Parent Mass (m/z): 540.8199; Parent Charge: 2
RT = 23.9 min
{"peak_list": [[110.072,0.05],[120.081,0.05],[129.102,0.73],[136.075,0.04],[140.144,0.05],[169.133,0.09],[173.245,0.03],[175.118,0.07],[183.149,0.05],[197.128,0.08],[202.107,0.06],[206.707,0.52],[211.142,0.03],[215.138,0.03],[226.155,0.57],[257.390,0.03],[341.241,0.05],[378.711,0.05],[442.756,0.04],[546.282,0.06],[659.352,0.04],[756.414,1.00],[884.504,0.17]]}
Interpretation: VPKPIAWNR
Confidence in the match: almost certain
PTMs: none
Formula: C51H81N15O11
Theoretical neutral mass: 1079.6240 Da
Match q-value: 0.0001
Observed mass: 1079.625 Da
Fragment annotation:
169.13	a2+
175.12	y1+
183.15	int PI-CO
197.13	b2+
211.14	int PI
226.16	int PK
378.71	y6++
442.76	y7++
546.28	y4+
659.35	y5+
756.41	y6+
884.50	y7+

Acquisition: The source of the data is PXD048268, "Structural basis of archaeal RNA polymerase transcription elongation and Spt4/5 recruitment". The sample was prepared from Pyrococcus furiosus. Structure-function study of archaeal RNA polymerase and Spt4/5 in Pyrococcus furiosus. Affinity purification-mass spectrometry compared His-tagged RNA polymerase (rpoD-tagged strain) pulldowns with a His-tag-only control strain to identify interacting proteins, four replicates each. The sample: material: His-tag affinity eluate from cell lysate; genotype: His-tagged rpoD (RNA polymerase subunit D); treatment: pulldown bait: His-tagged RNA polymerase; time: 12 hours growth; medium: half-strength SME with yeast extract, peptone, pyruvate; setting: 95 °C, anaerobic. The proteins were cleaved with trypsin. The measurements were made on Q Exactive HF.